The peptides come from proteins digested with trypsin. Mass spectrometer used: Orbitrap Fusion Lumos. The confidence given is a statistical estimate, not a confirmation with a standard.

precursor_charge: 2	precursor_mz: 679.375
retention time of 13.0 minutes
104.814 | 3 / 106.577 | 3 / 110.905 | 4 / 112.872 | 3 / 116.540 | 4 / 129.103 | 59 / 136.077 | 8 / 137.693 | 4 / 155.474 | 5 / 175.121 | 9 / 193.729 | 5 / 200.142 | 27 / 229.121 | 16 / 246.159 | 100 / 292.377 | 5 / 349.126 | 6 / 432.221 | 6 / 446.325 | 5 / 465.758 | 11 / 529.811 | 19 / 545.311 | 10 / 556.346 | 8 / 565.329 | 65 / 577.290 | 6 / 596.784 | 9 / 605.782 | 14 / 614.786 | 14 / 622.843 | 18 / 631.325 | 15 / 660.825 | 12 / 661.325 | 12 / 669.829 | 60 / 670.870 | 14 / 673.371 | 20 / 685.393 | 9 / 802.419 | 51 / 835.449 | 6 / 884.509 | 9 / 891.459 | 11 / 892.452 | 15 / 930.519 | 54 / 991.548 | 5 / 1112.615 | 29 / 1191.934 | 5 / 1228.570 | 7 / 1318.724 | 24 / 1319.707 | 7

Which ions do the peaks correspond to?
y(1)+ +R 175.121
y(2)+ +A 246.159
y(4)+ +AD 432.221
y(5)+ +L 545.311
y(6)+ +Q 673.371
y(7)+ +E 802.419
y(8)+ +K 930.519
y(8)++ 465.758
y(9)++ +K 529.811
y(10)++ +A 565.329
y(11)++ +D 622.843
b(2)+ +ID 229.121
b(5)+ +AKK 556.346
b(6)+ +E 685.393
b(10)+ 1112.615
precursor-NH3++ 670.870
AK internal 200.142

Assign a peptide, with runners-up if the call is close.
IDAKKEQLADAR
Estimated confidence: very strong
Also possible: n/a

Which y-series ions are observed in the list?
y1, y2, y4, y5, y6, y7, y8, y9, y10 and y11.

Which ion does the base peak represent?
The peak at m/z 246.159 is assigned to y(2)+, which represents the last 2 residues (AR), charge 1+.

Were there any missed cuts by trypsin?
The missed-cleavage count is 2, with no cut after K4 and K5.